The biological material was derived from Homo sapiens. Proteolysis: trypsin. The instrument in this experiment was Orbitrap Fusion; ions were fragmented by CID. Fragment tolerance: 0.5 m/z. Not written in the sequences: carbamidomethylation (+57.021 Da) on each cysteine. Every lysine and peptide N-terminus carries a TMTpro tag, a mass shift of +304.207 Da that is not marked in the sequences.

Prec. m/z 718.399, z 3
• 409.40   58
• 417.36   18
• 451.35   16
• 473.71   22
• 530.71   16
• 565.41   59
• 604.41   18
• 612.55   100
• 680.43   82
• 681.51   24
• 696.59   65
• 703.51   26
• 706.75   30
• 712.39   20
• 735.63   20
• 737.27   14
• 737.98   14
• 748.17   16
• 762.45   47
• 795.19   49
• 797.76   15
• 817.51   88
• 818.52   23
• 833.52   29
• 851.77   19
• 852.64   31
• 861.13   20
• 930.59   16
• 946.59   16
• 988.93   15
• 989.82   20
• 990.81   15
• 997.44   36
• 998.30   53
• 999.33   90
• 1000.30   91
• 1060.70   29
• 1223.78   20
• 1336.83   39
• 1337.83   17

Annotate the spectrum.
451.35 = y1; 565.41 = y2; 680.43 = y3; 817.51 = y4; 409.40 = y4++; 930.59 = y5; 604.41 = y7++; 696.59 = y9++; 861.13 = y12++; 762.45 = b4; 833.52 = b5; 417.36 = b5++; 946.59 = b6; 473.71 = b6++; 1060.70 = b7; 530.71 = b7++; 1223.78 = b8; 612.55 = b8++; 1336.83 = b9; 737.27 = b10++; 795.19 = b11++; 681.51 = y3 iso1; 818.52 = y4 iso1; 1337.83 = b9 iso1

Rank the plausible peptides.
QTLDALNYLHDNK - 0.99

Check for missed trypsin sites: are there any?
Missed cleavages: none.

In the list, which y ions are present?
y1, y2, y3, y4, y5, y7, y9 and y12.